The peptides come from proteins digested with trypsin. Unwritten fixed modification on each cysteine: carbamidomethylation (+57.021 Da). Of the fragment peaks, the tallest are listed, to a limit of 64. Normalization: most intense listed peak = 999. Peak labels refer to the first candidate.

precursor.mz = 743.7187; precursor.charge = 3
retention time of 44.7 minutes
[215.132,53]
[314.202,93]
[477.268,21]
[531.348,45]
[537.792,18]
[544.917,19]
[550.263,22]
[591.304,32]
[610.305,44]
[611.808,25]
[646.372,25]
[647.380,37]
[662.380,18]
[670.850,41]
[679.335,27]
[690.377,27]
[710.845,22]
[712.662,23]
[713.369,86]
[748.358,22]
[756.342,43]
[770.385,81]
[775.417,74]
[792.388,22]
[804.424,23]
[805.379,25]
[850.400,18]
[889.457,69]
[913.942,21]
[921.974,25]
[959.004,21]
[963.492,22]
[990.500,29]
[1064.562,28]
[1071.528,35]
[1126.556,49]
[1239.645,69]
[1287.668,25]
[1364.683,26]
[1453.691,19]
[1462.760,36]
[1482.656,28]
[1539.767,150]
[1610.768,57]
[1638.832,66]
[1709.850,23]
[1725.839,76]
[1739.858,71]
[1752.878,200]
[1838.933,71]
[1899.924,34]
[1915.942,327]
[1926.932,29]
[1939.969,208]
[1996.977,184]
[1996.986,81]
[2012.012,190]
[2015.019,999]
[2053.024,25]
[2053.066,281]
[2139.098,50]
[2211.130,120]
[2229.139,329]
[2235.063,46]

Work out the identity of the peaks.
b3+ = 314.202, b4+ = 477.268, y5+ = 531.348, b5+ = 591.304, b11-NH3++ = 611.808, y6+ = 646.372, a6+ = 662.380, b12++ = 670.850, b6+ = 690.377, y13++ = 713.369, y14++ = 770.385, y7+ = 775.417, b14++ = 792.388, b7+ = 804.424, y8+ = 889.457, b16++ = 913.942, y9+ = 990.500, y19++ = 1064.562, b10+ = 1126.556, b11+ = 1239.645, y14+ = 1539.767, y15+ = 1638.832, y16+ = 1752.878, y17+ = 1915.942, b17+ = 1939.969, y18-H2O+ = 1996.986, y18+ = 2015.019, b18+ = 2053.066, prec+ = 2229.139

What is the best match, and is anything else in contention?
TIVYNVNHQGLTNEDKIISA - firm

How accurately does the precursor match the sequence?
The m/z calculates to 743.7218, so the error is -4.2 ppm.

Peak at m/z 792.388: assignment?
The ion b14++ accounts for m/z 792.388: the first 14 residues (TIVYNVNHQGLTNE), charge 2+.

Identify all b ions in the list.
b3, b4, b5, b6, b7, b10, b11, b12, b14, b16, b17 and b18.